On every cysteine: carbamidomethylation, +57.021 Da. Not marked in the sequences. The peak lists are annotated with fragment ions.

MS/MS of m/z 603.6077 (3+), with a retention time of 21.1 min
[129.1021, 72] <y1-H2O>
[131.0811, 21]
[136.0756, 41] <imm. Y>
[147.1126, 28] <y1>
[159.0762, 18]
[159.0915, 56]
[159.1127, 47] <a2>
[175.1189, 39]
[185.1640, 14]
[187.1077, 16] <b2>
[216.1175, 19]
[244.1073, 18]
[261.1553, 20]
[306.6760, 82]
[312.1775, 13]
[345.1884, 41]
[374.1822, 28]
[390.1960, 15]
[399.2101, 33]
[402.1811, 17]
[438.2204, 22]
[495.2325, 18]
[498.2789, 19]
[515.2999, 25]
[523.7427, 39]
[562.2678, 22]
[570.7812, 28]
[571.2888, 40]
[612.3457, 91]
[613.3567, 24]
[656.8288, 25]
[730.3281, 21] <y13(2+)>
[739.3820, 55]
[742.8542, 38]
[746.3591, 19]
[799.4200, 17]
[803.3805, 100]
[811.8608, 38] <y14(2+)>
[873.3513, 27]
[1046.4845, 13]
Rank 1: SVYSSESKDQYTSAEK 0.60; else something else 0.40
Precursor neutral mass: 1807.801 Da
Looks chimeric with: SAGWGTM[Oxidation]VSHR [z=2] - b2 159.0762, y1 175.1189, y2 312.1775, y3 399.2101, y4 498.2789, y6 746.3591, y7 803.3805, y9 1046.4845

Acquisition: This one is from Nasonia vitripennis. Protease used: trypsin. Source instrument: Q Exactive HF.